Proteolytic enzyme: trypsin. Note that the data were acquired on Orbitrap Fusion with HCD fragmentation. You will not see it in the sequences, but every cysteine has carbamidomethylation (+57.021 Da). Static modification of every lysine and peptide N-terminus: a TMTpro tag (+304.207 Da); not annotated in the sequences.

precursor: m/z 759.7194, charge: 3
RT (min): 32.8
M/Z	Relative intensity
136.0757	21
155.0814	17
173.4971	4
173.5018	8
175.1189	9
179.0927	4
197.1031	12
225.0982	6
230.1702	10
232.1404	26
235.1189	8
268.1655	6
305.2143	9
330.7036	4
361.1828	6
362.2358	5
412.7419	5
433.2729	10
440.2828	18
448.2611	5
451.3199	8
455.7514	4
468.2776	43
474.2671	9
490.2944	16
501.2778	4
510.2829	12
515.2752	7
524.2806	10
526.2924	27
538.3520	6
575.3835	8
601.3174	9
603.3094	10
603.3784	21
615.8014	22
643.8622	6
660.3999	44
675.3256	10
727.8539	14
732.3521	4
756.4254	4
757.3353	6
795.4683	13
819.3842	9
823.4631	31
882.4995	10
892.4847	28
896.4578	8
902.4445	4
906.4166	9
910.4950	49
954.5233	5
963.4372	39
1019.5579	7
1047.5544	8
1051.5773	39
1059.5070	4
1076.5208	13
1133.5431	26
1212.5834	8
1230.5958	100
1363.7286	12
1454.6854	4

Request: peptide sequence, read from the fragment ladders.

Neutral precursor mass: 2276.136 Da, from m/z 759.7194 at charge 3+.

y ions, from the C-terminus, starting at water plus a proton (19.018):
y1 175.1189: +156.1011 = R
y2 232.1404: +57.0215 = G
y3 361.1828: +129.0424 = E
y4 474.2671: +113.0843 = L/I
y5 603.3094: +129.0423 = E
y6 732.3521: +129.0427 = E
y7 819.3842: +87.0321 = S
y8 906.4166: +87.0324 = S
y9 963.4372: +57.0206 = G
y10 1076.5208: +113.0836 = L/I
y11 1133.5431: +57.0223 = G
y12 1230.5958: +97.0527 = P
y14 1454.6854: +224.0896 = perhaps H + S (order unknown)
How far from the last y ion to MH+? 822.46 = a gap (residues unknown)

b ions: N-terminus first, starting mass one proton (1.007):
b1 362.2358: +361.2285 = G with the terminal +304.21
b2 433.2729: +71.0371 = A
b3 490.2944: +57.0215 = G
b4 603.3784: +113.0840 = L/I
b5 660.3999: +57.0215 = G
b6 823.4631: +163.0632 = Y
b7 910.4950: +87.0319 = S
b8 1047.5544: +137.0594 = H

Matched to GAGLGYSHPGLGSSEEIEGR, 2276.136 Da calc. Note that the steps do not separate L from I.

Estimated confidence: almost certain
Peak annotations:
imm(Y)	136.0757
internal-PG	155.0814
y1+	175.1189
internal-SH-CO	197.1031
internal-SH	225.0982
y2+	232.1404
internal-HP	235.1189
internal-PGL	268.1655
tag ion	305.2143
y3+	361.1828
b1+	362.2358
b2+	433.2729
y4+	474.2671
b3+	490.2944
b8-H2O++	515.2752
b8++	524.2806
a4+	575.3835
b10++	601.3174
y5+	603.3094
b4+	603.3784
y12++	615.8014
b5+	660.3999
y13-H2O++	675.3256
y14++	727.8539
y6+	732.3521
a6+	795.4683
y7+	819.3842
b6+	823.4631
a7+	882.4995
b7-H2O+	892.4847
b16++	902.4445
y8+	906.4166
b7+	910.4950
y9+	963.4372
a8+	1019.5579
b8+	1047.5544
y10+	1076.5208
y11+	1133.5431
y12-H2O+	1212.5834
y12+	1230.5958
y14+	1454.6854